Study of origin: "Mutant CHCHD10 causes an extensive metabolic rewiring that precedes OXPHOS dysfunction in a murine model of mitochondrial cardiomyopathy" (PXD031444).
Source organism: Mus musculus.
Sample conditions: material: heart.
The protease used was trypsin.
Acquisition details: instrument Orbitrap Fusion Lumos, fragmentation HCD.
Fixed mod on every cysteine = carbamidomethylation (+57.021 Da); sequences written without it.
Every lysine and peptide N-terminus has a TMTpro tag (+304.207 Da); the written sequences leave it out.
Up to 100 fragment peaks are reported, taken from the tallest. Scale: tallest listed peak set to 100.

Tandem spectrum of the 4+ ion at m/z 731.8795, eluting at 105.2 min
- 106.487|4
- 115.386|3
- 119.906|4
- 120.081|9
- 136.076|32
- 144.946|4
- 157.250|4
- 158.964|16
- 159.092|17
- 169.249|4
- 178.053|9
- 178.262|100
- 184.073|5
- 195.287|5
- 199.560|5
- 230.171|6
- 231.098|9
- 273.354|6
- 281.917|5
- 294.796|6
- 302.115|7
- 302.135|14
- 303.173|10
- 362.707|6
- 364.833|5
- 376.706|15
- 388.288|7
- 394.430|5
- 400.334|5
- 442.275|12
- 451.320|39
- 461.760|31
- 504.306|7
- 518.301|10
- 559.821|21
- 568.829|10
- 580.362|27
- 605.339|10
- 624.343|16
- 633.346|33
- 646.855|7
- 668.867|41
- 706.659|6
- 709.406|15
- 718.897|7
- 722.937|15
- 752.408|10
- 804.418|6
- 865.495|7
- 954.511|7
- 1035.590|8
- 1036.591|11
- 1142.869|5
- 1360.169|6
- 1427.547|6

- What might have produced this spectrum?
  HYFIGITEAVWDYASGTEEK (prob. 0.99)

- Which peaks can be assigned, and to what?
  120.081,imm(F)
136.076,imm(Y)
159.092,imm(W)
231.098,TE internal
302.115,WD internal
302.135,TEA internal
303.173,b2^2
376.706,b3^2
442.275,b1
451.320,y1
461.760,b5^2
518.301,b6^2
559.821,b7-H2O^2
568.829,b7^2
580.362,y2
605.339,b2
624.343,b8-H2O^2
633.346,b8^2
668.867,b9^2
709.406,y3
752.408,b3
865.495,b4
954.511,y6
1035.590,b6